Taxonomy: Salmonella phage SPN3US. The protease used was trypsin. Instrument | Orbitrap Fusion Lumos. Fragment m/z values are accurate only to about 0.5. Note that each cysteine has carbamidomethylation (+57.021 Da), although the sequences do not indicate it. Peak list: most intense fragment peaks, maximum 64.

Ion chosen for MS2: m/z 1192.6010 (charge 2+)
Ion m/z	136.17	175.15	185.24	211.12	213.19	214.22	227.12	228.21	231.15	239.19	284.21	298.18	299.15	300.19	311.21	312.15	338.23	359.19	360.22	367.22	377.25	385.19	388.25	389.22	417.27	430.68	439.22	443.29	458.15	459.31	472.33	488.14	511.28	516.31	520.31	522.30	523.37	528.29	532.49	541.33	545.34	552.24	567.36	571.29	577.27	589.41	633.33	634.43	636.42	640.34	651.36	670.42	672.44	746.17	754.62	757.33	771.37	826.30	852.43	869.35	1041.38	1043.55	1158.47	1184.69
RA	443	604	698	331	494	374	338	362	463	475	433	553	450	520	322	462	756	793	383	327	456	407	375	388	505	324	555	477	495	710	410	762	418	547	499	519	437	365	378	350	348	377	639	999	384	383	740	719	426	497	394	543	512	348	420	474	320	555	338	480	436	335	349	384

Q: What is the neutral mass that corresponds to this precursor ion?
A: First m/z − 1.00728, then × 2: 2383.187 Da.

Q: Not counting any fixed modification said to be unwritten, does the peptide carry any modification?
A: No reportable modification.

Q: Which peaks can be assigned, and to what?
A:
175.15 → y1+
338.23 → y2+
439.22 → y3+
567.36 → y4+
1041.38 → y8+
213.19 → b2+
417.27 → b4+
589.41 → b6+
670.42 → b7-H2O+
185.24 → a2+
136.17 → immonium Y

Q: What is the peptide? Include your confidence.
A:
1. VIFGATVTVLNLDTDEEQTYR (firm)